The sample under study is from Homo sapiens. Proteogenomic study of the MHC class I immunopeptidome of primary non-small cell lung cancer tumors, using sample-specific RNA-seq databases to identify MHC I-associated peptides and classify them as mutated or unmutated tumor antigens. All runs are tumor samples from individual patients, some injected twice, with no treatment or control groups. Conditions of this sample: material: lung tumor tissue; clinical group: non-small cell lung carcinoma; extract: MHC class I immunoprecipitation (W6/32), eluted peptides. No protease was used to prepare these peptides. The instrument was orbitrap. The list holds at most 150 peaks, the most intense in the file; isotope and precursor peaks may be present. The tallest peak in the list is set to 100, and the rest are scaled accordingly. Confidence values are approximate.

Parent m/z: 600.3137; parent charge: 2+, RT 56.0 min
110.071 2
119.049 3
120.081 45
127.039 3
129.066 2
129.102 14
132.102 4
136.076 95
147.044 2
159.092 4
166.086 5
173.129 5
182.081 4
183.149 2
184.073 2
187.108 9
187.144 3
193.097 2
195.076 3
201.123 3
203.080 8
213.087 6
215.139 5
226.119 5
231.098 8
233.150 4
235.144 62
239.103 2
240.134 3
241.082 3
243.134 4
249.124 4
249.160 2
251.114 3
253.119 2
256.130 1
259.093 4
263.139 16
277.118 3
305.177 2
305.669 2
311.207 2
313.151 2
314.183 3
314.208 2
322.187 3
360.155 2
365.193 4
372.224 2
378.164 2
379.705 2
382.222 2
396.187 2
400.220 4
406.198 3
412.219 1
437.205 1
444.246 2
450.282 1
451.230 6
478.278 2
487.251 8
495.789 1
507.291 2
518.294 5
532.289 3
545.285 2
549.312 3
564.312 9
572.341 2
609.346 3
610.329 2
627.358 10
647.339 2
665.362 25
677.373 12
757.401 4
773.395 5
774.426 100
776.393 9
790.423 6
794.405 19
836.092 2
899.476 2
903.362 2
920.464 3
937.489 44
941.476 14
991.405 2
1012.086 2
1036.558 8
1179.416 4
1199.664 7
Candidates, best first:
1. YVYPQRLNF (99%)
Mods: none | Chemical formula: C58H82N14O14 | Monoisotopic mass: 1198.6135 Da | Mass error: -0.5 ppm | Intensity explained: 56% | Cleavages seen: 6 of 8 | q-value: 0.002 | Measured neutral mass: 1198.613 Da
Ions assigned: y1 at 166.086 | y4 at 549.312 | y5 at 677.373 | y6 at 774.426 | y7 at 937.489 | y8 at 1036.558 | b2 at 263.139 | y4-NH3 at 532.289 | y6-NH3 at 757.401 | y7-NH3 at 920.464 | a2 at 235.144 | internal PQ at 226.119 | internal PQR at 382.222 | internal YPQR at 545.285 | internal PQRLN at 609.346 | imm F at 120.081 | imm Y at 136.076
Another precursor seems to contribute: EEFETIERF/2 at m/z 600.28, with b2 at 259.093 | y2 at 322.187 | y3 at 451.230 | y4 at 564.312 | y5 at 665.362 | y6 at 794.405 | y7 at 941.476